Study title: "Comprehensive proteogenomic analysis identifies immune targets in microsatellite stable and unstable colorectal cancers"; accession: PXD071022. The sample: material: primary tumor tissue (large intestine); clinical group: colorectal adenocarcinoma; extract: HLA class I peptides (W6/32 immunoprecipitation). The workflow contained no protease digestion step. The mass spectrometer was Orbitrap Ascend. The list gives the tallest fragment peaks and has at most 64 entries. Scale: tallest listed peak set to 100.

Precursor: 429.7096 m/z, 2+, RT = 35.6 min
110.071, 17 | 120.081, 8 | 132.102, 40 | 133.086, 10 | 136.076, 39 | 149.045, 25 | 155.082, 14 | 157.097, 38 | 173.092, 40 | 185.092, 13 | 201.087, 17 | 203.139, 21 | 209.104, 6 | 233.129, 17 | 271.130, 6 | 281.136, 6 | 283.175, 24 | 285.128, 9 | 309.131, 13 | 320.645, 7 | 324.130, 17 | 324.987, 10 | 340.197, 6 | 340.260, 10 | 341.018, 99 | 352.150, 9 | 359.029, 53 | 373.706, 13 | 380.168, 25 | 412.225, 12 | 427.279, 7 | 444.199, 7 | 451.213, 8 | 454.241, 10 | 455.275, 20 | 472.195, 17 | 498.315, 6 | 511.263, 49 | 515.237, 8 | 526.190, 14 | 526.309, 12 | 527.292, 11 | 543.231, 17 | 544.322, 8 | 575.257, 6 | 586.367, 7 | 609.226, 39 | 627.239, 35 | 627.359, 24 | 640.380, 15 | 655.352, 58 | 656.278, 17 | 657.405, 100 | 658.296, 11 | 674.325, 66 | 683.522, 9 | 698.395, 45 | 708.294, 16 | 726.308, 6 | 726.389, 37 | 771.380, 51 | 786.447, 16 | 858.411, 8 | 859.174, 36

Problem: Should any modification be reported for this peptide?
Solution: None to report.

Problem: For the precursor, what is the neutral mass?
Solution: (m/z − 1.00728) × 2 = 857.405 Da.

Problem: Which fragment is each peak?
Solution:
* 132.102 = y1 +L
* 203.139 = y2 +A
* 340.197 = y3 +H
* 454.241 = y5 +GG
* 511.263 = y6 +G
* 674.325 = y7 +Y
* 771.380 = y8 +P
* 185.092 = b2 +SP
* 656.278 = b7
* 157.097 = a2
* 858.411 = p
* 309.131 = GGGH internal
* 110.071 = imm. H
* 136.076 = imm. Y

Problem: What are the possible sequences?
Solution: SPYGGGHAL
Confidence: confident

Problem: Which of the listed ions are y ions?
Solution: y1, y2, y3, y5, y6, y7 and y8.

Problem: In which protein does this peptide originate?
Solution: Sterile alpha motif domain-containing protein 11 (SAMD11, Q96NU1), residues 646 to 654.

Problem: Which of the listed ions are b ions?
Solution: b2 and b7.

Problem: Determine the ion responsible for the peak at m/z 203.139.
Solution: mz=203.139; ion=y2; description=the last 2 residues (AL), charge 1+